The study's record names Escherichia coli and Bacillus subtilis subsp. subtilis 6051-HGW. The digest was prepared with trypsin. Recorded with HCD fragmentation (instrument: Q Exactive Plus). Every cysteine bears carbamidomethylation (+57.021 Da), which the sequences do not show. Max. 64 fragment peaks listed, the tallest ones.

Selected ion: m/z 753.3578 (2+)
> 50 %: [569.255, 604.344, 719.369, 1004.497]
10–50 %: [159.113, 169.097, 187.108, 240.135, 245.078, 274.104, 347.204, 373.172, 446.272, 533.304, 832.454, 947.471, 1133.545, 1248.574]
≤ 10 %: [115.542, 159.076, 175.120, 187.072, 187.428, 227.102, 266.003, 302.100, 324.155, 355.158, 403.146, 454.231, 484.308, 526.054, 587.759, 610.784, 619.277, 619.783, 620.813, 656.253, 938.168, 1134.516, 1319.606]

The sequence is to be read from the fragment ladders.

Precursor record: m/z 753.3578 | charge 2+ | neutral mass 1504.701 Da.

The y ladder begins at 19.018 (water plus a proton) and is read from the C-terminus:
y1 175.120: +156.102 = R
y3 347.204: +172.084 = a gap that fits A + T (order open)
y4 446.272: +99.068 = V
y5 533.304: +87.032 = S
y6 604.344: +71.040 = A
y7 719.369: +115.025 = D
y8 832.454: +113.085 = L/I
y9 947.471: +115.017 = D
y10 1004.497: +57.026 = G
y11 1133.545: +129.048 = E
y12 1248.574: +115.029 = D
y13 1319.606: +71.032 = A
From: last y ion; to: whole peptide (MH+); difference: 186.10 = a gap that fits S + V (order open)

b series (read from the N-terminus; start 1.007, a proton):
b2 187.108: +186.101 = a gap that fits S + V (order open)
b(n) 373.172: +186.064 = a gap that fits W, or A + D, or E + G (order open)

Putting the steps together: <186.101>ADEGDLDASV<172.084>R. This is not a full sequence. I and L are not distinguished.

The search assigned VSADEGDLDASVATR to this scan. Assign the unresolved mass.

The gap of 186.101 is VS, calculated 186.100.
The gap of 172.084 is AT, calculated 172.085.
The whole peptide comes to 1504.701 Da, against 1504.701 measured.

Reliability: firm, 99%
Fragment matches:
- SA internal, 159.076
- a2, 159.113
- b2-18, 169.097
- y1, 175.120
- AD internal, 187.072
- b2, 187.108
- b3-18, 240.135
- DE internal, 245.078
- SAD internal, 274.104
- DEG internal, 302.100
- y3, 347.204
- b4-18, 355.158
- b4, 373.172
- SADE internal, 403.146
- y4, 446.272
- y5, 533.304
- y6, 604.344
- b7-18, 656.253
- y7, 719.369
- y8, 832.454
- y9, 947.471
- y10, 1004.497
- y11, 1133.545
- y12, 1248.574
- y13, 1319.606